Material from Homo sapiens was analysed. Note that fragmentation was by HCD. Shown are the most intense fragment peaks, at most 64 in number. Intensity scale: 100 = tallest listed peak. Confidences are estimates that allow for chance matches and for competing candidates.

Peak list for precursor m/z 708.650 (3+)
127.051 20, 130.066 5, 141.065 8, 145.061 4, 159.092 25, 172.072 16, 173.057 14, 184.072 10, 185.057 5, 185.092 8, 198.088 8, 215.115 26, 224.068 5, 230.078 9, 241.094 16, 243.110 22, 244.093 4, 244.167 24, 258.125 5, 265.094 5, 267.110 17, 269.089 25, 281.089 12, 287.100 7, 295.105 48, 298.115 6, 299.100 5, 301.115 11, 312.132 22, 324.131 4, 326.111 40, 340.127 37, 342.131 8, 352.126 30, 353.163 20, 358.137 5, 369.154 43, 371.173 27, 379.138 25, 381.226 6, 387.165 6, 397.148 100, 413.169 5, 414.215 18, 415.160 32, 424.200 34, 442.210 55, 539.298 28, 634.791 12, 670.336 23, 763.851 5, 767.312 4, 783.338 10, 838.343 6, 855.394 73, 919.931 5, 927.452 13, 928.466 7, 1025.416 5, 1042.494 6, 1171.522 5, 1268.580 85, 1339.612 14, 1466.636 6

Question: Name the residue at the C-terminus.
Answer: Lysine (K)

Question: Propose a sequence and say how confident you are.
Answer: GDGGGAPSWAPEDAWMGTHPK, probability 99%

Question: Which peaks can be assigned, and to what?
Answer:
- a2, 145.06
- imm. W, 159.09
- int(GGG), 172.07
- b2, 173.06
- int(PS), 185.09
- b3, 230.08
- int(GGGA), 243.11
- y2, 244.17
- int(WA), 258.13
- b4-H2O, 269.09
- b4, 287.10
- b5-H2O, 326.11
- int(PED), 342.13
- int(PSW-H2O), 353.16
- int(PSW), 371.17
- y3, 381.23
- a6, 387.17
- b6-H2O, 397.15
- int(APED), 413.17
- b6, 415.16
- int(APSW), 442.21
- y5, 539.30
- y11(2+), 634.79
- y6, 670.34
- b9-H2O, 767.31
- b10-H2O, 838.34
- y15(2+), 855.39
- y8, 927.45
- y10, 1171.52
- y11, 1268.58
- y12, 1339.61

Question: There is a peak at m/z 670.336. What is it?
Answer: m/z 670.336 is labelled y6, which refers to the last 6 residues (MGTHPK), charge 1+.

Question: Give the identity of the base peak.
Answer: m/z: 397.148 | Ion: b6-H2O | Description: the first 6 residues (GDGGGA), charge 1+ after loss of water